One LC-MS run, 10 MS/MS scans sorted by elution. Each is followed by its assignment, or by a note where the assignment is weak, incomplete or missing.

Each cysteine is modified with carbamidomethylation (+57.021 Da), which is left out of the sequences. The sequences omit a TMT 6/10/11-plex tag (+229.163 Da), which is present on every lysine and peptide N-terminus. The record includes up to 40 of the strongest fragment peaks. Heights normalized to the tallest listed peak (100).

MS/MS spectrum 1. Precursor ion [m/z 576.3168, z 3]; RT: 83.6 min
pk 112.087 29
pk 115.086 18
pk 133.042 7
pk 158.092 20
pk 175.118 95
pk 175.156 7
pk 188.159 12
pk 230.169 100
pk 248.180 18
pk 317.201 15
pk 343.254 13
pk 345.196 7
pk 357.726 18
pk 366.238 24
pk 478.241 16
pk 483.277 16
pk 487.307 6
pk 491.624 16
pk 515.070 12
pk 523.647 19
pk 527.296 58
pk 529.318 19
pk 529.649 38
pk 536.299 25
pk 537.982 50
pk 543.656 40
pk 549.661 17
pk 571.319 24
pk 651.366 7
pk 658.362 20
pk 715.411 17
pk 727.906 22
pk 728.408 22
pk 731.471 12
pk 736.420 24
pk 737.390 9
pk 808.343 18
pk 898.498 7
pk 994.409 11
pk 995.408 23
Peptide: LGSARS[Phospho]DKAQR (prob. 0.98)
PTMs: phosphorylation on S6 | Elemental formula: C63[13C]8H126N21[15N]2O24P | Precursor error: -0.4 ppm | Matched intensity: 39% | Order taken from the database: G2-S3, A4-R5, S6-D7, K8-Q10
Fragment matches: 112.087 -> imm. R-NH3, 158.092 -> y1-NH3, 175.118 -> y1, 230.169 -> tag ion, 343.254 -> b1, 357.726 -> b5++, 366.238 -> y4++, 487.307 -> b3, 543.656 -> p-H3PO4+++, 731.471 -> y4, 898.498 -> b7-H3PO4

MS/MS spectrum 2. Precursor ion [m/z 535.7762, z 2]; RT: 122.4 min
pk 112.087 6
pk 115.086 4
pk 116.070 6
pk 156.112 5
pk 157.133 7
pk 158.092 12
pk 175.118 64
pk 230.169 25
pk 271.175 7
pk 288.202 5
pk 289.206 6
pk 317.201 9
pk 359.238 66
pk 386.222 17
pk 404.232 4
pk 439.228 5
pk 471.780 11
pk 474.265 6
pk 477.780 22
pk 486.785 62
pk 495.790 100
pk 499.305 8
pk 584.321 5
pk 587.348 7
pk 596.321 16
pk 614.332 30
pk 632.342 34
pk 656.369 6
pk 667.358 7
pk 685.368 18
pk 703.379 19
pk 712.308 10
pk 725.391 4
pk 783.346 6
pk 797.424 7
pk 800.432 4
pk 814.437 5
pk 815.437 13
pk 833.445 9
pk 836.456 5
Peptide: SS[Phospho]IDAIR (prob. 0.99)
PTMs: phosphorylation on S2 | Elemental formula: C39[13C]4H77N11[15N]O17P | Precursor error: +0.6 ppm | Matched intensity: 56% | Order taken from the database: none
Fragment matches: 112.087 -> imm. R-NH3, 158.092 -> y1-NH3, 175.118 -> y1, 230.169 -> tag ion, 271.175 -> y2-NH3, 288.202 -> y2, 289.206 -> a1, 317.201 -> b1, 359.238 -> y3, 386.222 -> b2-H3PO4, 474.265 -> y4, 486.785 -> p-H3PO4++, 499.305 -> b3-H3PO4, 587.348 -> y5, 614.332 -> b4-H3PO4, 656.369 -> y6-H3PO4, 685.368 -> b5-H3PO4, 712.308 -> b4, 783.346 -> b5

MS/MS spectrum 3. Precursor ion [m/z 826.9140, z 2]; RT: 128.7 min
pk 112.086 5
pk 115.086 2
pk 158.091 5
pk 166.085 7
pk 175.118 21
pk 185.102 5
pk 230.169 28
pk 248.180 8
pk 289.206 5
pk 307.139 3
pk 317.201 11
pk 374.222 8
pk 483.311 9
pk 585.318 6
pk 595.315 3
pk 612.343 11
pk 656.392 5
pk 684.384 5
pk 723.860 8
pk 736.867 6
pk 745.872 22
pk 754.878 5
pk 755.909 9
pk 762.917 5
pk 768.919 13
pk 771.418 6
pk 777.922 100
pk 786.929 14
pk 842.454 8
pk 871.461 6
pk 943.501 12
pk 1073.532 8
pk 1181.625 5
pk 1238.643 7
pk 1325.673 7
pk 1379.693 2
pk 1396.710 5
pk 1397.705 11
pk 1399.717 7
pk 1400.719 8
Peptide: SGPGGVSATPGS[Phospho]TIR (prob. 0.65) / SGPGGVSATPGST[Phospho]IR (prob. 0.35)
The fragments leave the site open.
Fragment matches under the best match: 112.086 -> imm. R-NH3, 158.091 -> y1-NH3, 175.118 -> y1, 230.169 -> tag ion, 289.206 -> a1, 317.201 -> b1, 374.222 -> b2, 585.318 -> b5, 612.343 -> y6-H3PO4, 656.392 -> a6, 684.384 -> b6, 771.418 -> b7, 777.922 -> p-H3PO4++, 842.454 -> b8, 871.461 -> y9-H3PO4, 943.501 -> b9, 1181.625 -> y13-H3PO4, 1238.643 -> y14-H3PO4

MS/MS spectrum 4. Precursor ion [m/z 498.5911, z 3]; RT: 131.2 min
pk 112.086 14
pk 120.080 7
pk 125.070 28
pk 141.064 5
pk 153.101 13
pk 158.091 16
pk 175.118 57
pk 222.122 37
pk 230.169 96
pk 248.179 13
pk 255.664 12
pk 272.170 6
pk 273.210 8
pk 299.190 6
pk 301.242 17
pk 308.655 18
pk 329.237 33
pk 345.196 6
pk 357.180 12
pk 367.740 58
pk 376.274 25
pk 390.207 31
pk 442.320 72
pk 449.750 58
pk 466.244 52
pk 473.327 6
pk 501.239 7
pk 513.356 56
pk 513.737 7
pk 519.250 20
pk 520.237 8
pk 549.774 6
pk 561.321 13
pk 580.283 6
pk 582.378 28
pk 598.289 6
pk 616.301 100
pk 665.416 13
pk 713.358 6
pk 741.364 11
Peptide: VLAST[Phospho]PPEGSAR (prob. 0.75) / VLAS[Phospho]TPPEGSAR (prob. 0.25)
The fragments leave the site open.
Fragment matches under the best match: 112.086 -> imm. R-NH3, 158.091 -> y1-NH3, 175.118 -> y1, 230.169 -> tag ion, 301.242 -> a1, 308.655 -> y6++, 329.237 -> b1, 357.180 -> y7++, 390.207 -> y4, 442.320 -> b2, 501.239 -> y5-H2O, 513.356 -> b3, 519.250 -> y5, 582.378 -> b4-H2O, 598.289 -> y6-H2O, 616.301 -> y6, 713.358 -> y7

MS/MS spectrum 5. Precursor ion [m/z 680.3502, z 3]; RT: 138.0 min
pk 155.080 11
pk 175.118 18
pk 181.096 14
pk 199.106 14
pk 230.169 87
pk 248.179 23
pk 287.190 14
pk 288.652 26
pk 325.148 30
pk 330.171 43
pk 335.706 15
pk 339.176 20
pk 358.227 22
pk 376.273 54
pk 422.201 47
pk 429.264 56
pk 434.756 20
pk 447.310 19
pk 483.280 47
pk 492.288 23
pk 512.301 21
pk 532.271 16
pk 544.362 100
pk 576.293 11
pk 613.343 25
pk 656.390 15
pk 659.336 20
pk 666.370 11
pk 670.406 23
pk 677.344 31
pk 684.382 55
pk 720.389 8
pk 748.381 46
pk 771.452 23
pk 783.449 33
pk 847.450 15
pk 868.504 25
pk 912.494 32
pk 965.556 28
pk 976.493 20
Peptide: GAAM[Oxidation]TAVEPPTGS[Phospho]PAK (prob. 0.98)
PTMs: oxidation on M4 and phosphorylation on S13 | Elemental formula: C79[13C]8H146N19[15N]2O30PS | Precursor error: +3.7 ppm | Matched intensity: 77% | Order taken from the database: P9-S13
Fragment matches: 181.096 -> internal-PT-H2O, 199.106 -> internal-PT, 230.169 -> tag ion, 287.190 -> b1, 335.706 -> y5-H3PO4++, 358.227 -> b2, 376.273 -> y1, 429.264 -> b3, 434.756 -> y7-H3PO4++, 447.310 -> y2, 483.280 -> y8-H3PO4++, 512.301 -> b4-CH4SO, 532.271 -> y8++, 544.362 -> y3, 576.293 -> b4, 613.343 -> b5-CH4SO, 659.336 -> b5-H2O, 670.406 -> y5-H3PO4, 677.344 -> b5, 684.382 -> b6-CH4SO, 720.389 -> a6, 748.381 -> b6, 771.452 -> y6-H3PO4, 783.449 -> b7-CH4SO, 847.450 -> b7, 868.504 -> y7-H3PO4, 912.494 -> b8-CH4SO, 965.556 -> y8-H3PO4, 976.493 -> b8

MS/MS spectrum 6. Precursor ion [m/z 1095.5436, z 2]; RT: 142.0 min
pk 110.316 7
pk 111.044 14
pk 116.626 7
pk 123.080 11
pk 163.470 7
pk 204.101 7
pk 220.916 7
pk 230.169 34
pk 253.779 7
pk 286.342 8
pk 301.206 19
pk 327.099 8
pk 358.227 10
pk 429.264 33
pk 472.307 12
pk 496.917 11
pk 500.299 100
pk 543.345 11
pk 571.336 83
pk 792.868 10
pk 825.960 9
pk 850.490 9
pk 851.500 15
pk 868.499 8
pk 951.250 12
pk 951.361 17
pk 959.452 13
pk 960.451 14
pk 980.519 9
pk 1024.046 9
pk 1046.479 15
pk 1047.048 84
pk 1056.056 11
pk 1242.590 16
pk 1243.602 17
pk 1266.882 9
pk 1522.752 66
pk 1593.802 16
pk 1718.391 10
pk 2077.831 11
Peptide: AGAAAPLS[Phospho]PVSPSGSGASPSGR (prob. 0.90)
PTMs: phosphorylation on S8 | Elemental formula: C86[13C]4H150N26[15N]O34P | Precursor error: +2.1 ppm | Matched intensity: 50% | Order taken from the database: P6-S8, P9-V10, P12-R22
Fragment matches: 230.169 -> tag ion, 301.206 -> b1, 358.227 -> b2, 429.264 -> b3, 472.307 -> a4, 500.299 -> b4, 543.345 -> a5, 571.336 -> b5, 850.490 -> b8-H3PO4, 959.452 -> y11, 960.451 -> y11 isotope, 1046.479 -> y12, 1242.590 -> y14, 1243.602 -> y14 isotope

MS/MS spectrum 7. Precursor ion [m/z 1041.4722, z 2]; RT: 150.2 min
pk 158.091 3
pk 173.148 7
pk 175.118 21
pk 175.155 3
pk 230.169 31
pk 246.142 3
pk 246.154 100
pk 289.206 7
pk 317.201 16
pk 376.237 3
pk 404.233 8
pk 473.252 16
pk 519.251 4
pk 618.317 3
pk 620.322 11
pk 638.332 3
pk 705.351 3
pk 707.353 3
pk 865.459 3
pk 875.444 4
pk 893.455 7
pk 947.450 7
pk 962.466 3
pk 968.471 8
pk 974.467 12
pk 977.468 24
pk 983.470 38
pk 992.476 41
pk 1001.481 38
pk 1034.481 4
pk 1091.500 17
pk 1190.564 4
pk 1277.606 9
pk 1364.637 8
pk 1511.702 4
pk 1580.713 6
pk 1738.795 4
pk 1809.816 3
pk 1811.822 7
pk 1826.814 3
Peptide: SSS[Phospho]FSSVGSGANSVASDAR (prob. 0.95)
PTMs: phosphorylation on S3 | Elemental formula: C78[13C]4H134N24[15N]O36P | Precursor error: +1.6 ppm | Matched intensity: 68% | Order taken from the database: G10-N12, A15-D17
Fragment matches: 158.091 -> y1-NH3, 175.118 -> y1, 230.169 -> tag ion, 246.154 -> y2, 289.206 -> a1, 317.201 -> b1, 376.237 -> a2, 404.233 -> b2, 473.252 -> b3-H3PO4, 519.251 -> y5, 618.317 -> y6, 620.322 -> b4-H3PO4, 705.351 -> y7, 707.353 -> b5-H3PO4, 893.455 -> b7-H3PO4, 947.450 -> y10, 992.476 -> p-H3PO4++, 1034.481 -> y11, 1091.500 -> y12, 1190.564 -> y13, 1277.606 -> y14, 1364.637 -> y15, 1511.702 -> y16, 1580.713 -> y17-H3PO4, 1738.795 -> b17-H3PO4

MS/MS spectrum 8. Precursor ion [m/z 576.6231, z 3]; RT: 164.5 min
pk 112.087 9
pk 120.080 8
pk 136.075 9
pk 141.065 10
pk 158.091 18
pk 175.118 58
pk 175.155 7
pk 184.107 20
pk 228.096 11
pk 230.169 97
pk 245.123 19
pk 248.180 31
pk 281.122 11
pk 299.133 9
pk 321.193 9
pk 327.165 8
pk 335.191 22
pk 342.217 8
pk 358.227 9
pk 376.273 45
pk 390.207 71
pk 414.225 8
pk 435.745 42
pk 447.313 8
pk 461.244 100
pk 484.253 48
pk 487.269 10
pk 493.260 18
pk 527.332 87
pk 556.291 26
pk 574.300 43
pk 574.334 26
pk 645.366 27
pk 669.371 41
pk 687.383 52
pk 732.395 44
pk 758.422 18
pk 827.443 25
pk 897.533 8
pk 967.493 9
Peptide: QESLAS[Phospho]ASALAGASR (prob. 0.98)
PTMs: phosphorylation on S6 | Elemental formula: C65[13C]4H120N20[15N]O28P | Precursor error: +1.2 ppm | Matched intensity: 59% | Order taken from the database: S6-A7, A9-L10, G12-S14
Fragment matches: 112.087 -> imm. R-NH3, 158.091 -> y1-NH3, 175.118 -> y1, 230.169 -> tag ion, 245.123 -> y2-NH3, 358.227 -> b1, 390.207 -> y4, 461.244 -> y5, 487.269 -> b2, 556.291 -> b3-H2O, 574.300 -> b3, 645.366 -> y7, 669.371 -> b4-H2O, 687.383 -> b4, 732.395 -> y8, 758.422 -> b5, 827.443 -> b6-H3PO4

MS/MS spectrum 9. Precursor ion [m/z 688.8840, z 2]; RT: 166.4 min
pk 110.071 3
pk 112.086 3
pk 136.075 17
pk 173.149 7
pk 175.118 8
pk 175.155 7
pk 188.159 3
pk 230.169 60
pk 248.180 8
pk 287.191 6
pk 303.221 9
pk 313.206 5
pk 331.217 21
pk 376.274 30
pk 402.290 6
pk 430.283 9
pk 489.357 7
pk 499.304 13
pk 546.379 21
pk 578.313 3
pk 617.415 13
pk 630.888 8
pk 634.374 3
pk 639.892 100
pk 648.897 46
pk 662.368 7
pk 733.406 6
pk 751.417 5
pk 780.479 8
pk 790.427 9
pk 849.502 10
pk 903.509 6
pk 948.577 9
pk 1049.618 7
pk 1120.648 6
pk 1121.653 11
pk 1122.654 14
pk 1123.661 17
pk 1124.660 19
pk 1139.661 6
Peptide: TVS[Phospho]YAGIK (prob. 0.99)
PTMs: phosphorylation on S3 | Elemental formula: C54[13C]8H104N11[15N]2O19P | Precursor error: +1.2 ppm | Matched intensity: 63% | Order taken from the database: none
Fragment matches: 136.075 -> imm. Y, 230.169 -> tag ion, 303.221 -> a1, 331.217 -> b1, 376.274 -> y1, 402.290 -> a2, 430.283 -> b2, 489.357 -> y2, 499.304 -> b3-H3PO4, 546.379 -> y3, 617.415 -> y4, 639.892 -> p-H3PO4++, 662.368 -> b4-H3PO4, 733.406 -> b5-H3PO4, 780.479 -> y5, 790.427 -> b6-H3PO4, 849.502 -> y6-H3PO4, 903.509 -> b7-H3PO4

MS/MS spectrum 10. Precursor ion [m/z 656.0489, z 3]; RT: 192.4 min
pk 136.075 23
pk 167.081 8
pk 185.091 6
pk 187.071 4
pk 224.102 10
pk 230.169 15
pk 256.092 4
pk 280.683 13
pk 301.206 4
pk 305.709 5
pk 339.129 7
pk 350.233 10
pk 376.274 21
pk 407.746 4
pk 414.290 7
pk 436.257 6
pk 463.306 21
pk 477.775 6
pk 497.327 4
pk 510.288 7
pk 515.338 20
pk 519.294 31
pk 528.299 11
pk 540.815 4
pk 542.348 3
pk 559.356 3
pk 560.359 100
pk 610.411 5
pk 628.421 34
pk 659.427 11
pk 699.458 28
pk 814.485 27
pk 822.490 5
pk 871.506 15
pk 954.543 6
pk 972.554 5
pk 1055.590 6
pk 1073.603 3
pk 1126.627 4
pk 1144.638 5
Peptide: ALTLADGTTAYVPSK (prob. 0.99)
PTMs: only the fixed ones | Elemental formula: C83[13C]8H150N18[15N]2O27 | Precursor error: +3.1 ppm | Matched intensity: 79% | Order taken from the database: none
Fragment matches: 136.075 -> imm. Y, 167.081 -> internal-PS-H2O, 185.091 -> internal-PS, 187.071 -> internal-AD, 230.169 -> tag ion, 280.683 -> y3++, 301.206 -> b1, 376.274 -> y1, 414.290 -> b2, 463.306 -> y2, 497.327 -> b3-H2O, 515.338 -> b3, 542.348 -> y3-H2O, 560.359 -> y3, 610.411 -> b4-H2O, 628.421 -> b4, 659.427 -> y4, 699.458 -> b5, 814.485 -> b6, 822.490 -> y5, 871.506 -> b7, 954.543 -> b8-H2O, 972.554 -> b8, 1055.590 -> b9-H2O, 1073.603 -> b9, 1126.627 -> b10-H2O, 1144.638 -> b10

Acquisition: The sample was sourced from Chlamydomonas reinhardtii. The sample: method: TMT 6-plex, Q Exactive Plus. The protein sample was treated with trypsin for digestion. Fragmented using HCD.